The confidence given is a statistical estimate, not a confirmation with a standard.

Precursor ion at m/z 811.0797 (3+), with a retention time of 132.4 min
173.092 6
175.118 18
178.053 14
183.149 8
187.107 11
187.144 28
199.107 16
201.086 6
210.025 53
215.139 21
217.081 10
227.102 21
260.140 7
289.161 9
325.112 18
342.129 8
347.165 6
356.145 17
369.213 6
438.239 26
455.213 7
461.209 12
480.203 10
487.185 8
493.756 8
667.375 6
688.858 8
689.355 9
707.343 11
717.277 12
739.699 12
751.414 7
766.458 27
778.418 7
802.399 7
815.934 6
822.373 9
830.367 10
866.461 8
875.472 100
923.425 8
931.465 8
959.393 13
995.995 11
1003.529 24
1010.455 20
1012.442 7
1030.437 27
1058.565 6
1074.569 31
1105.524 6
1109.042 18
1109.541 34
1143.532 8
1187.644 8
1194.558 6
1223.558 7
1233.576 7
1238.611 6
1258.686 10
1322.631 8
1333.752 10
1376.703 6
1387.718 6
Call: LTPEEMTELEAIAQPGFVKGDR
Conf.: 99%
Calculated mass: 2430.2101 Da; Precursor error: +3.0 ppm; Share of listed intensity explained: 47%; Backbone bonds with an ion: 12 of 21; Precursor neutral mass: 2430.217 Da; Order not fixed by the main ion series: L1-T2, E5-L9, G16-K19, G20-D21
Peaks accounted for: 175.118 y1, 187.144 a2, 215.139 b2, 347.165 y3, 356.145 int. PEE, 438.239 y8^2, 487.185 int. PEEM, 493.756 y9-NH3^2, 707.343 y19^3, 717.277 int. PEEMTE, 739.699 y20^3, 778.418 y7, 875.472 y8, 995.995 y18^2, 1003.529 y9, 1074.569 y10, 1109.042 y20^2, 1109.541 y20^2+i, 1187.644 y11, 1258.686 y12, 1387.718 y13

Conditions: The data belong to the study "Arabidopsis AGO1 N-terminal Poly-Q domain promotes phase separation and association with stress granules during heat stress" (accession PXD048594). Species: Arabidopsis thaliana. Conditions of this sample: material: seedlings, GFP immunoprecipitate. Peptides were produced with trypsin as the protease. Acquisition was done on Q Exactive Plus.